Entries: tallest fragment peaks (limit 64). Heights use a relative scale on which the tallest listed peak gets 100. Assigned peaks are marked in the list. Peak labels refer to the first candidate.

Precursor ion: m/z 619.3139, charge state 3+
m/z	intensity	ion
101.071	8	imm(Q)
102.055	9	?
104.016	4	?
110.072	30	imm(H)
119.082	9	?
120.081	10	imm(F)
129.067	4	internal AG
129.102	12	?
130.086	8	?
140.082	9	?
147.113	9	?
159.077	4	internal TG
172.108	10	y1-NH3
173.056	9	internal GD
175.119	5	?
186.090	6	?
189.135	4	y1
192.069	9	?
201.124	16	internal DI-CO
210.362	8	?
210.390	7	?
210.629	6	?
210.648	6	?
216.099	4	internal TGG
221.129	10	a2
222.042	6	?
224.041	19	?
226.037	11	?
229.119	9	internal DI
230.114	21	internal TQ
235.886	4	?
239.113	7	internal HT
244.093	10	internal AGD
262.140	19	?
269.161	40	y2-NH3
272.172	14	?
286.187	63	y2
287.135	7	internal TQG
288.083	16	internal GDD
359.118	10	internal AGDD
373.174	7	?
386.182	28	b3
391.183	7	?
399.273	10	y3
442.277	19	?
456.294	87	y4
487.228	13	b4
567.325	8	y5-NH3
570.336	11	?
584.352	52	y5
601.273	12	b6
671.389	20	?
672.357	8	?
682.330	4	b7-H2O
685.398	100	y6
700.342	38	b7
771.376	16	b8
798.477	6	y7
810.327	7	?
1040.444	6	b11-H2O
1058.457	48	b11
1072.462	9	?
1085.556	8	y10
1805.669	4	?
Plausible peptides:
* TFHTGGVAGDDITQGLPR[+14.0157] [90%]
Formula: C80H126N24O27 | Precursor error: -1.4 ppm | Share of listed intensity explained: 73% | Cleavages seen: 12 of 17 | Protein: DNA-directed RNA polymerase subunit beta' (rpoC, P37871) | Protein positions: 938-955 | Precursor neutral mass: 1854.920 Da

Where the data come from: Sampled organism(s): Bacillus subtilis subsp. subtilis str. 168. Recorded for this sample: strain: 168. Cleaved with trypsin. What were the spectra measured on? Q Exactive.